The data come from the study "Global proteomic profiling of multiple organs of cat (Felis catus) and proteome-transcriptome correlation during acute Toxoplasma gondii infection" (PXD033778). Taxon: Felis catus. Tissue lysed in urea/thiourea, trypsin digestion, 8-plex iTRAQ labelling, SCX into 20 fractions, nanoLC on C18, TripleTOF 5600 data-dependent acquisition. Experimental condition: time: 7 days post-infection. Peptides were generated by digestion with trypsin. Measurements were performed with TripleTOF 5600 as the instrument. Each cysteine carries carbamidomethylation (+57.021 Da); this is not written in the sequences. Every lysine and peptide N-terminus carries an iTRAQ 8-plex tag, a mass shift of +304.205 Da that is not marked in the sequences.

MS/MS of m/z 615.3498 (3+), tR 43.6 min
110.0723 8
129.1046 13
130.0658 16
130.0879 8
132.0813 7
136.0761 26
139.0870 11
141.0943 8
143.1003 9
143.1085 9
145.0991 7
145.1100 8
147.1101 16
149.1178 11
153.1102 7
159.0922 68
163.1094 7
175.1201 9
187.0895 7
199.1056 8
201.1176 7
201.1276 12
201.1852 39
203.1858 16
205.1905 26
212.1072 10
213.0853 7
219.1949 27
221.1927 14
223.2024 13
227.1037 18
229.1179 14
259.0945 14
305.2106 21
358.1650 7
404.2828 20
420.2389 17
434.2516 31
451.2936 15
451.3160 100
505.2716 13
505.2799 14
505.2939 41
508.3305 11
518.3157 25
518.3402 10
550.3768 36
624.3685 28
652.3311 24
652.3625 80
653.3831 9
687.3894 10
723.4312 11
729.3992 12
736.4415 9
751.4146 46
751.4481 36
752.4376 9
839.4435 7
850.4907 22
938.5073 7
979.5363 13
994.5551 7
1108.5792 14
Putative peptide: EAFVVEEWVK [99%]
PTMs: only the fixed ones
Calculated monoisotopic mass: 1843.0341 Da
Explained intensity: 45%
Bond coverage: 9 of 9
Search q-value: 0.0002
From protein: Coatomer subunit beta' (COPB2, A0ABI7XSD1)
Position in protein: 803-812
Taxon: Felis catus
Observed mass: 1843.028 Da
Residues whose order the peaks leave open: none
Peak identities:
159.0922  immonium W
229.1179  int(VE)
305.2106  whole tag
434.2516  b(1)
451.3160  y(1)
505.2939  b(2)
550.3768  y(2)
624.3685  a(3)
652.3625  b(3)
723.4312  a(4)
751.4146  b(4)
850.4907  b(5)
979.5363  b(6)
994.5551  y(5)
1108.5792  b(7)